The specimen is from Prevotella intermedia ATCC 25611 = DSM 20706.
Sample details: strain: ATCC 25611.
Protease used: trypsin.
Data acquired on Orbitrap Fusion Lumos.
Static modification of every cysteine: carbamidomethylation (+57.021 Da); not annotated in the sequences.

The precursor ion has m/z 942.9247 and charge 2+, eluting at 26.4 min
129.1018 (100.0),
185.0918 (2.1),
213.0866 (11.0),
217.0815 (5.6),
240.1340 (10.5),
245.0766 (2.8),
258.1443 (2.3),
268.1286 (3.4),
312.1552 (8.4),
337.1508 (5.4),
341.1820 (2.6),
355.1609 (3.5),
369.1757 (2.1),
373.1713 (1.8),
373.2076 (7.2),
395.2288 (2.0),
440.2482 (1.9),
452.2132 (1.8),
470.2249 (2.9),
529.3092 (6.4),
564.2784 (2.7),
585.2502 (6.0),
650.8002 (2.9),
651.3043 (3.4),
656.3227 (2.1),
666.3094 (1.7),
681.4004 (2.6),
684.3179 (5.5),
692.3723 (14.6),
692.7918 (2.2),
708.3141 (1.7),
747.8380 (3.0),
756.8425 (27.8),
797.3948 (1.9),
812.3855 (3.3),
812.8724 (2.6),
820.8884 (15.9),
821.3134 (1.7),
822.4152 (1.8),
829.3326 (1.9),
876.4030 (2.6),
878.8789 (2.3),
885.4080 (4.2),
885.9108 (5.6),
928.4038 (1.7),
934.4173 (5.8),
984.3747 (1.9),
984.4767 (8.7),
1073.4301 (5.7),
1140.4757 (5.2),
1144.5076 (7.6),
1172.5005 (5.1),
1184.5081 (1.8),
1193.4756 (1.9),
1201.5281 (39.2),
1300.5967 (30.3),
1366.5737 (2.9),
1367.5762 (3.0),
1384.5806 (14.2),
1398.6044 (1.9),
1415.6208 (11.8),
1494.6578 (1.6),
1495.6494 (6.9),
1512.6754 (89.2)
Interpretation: DEKPDVGCYEYRPEK
Conf.: very high, 99%
Other possibilities: -
PTMs: only the fixed ones; Chemical formula: C81H121N21O29S; Calculated monoisotopic mass: 1883.8360 Da; Precursor mass error: -0.6 ppm; Intensity explained: 84%; Bond coverage: 11 of 14; Measured neutral mass: 1883.835 Da
Assignments:
mz,ion
373.2076,y(3) +PEK
529.3092,y(4) +R
692.3723,y(5) +Y
984.4767,y(7) +YE
1144.5076,y(8) +C
1201.5281,y(9) +G
1300.5967,y(10) +V
650.8002,y(10)^2
1415.6208,y(11) +D
708.3141,y(11)^2
1512.6754,y(12) +P
756.8425,y(12)^2
820.8884,y(13)^2 +K
885.4080,y(14)^2 +E
245.0766,b(2) +DE
373.1713,b(3) +K
470.2249,b(4) +P
585.2502,b(5) +D
684.3179,b(6) +V
1193.4756,b(10)
129.1018,y(1)-18
258.1443,y(2)-18
1184.5081,y(9)-17
1398.6044,y(11)-17
1495.6494,y(12)-17
747.8380,y(12)-18^2
876.4030,y(14)-18^2
355.1609,b(3)-18
452.2132,b(4)-18
666.3094,b(6)-18
217.0815,a(2)
656.3227,a(6)
934.4173,parent-17^2
185.0918,internal PD-28
213.0866,internal PD
312.1552,internal PDV
341.1820,internal KPD
369.1757,internal PDVG
440.2482,internal KPDV
651.3043,y(10)^2 M+1
885.9108,y(14)^2 M+1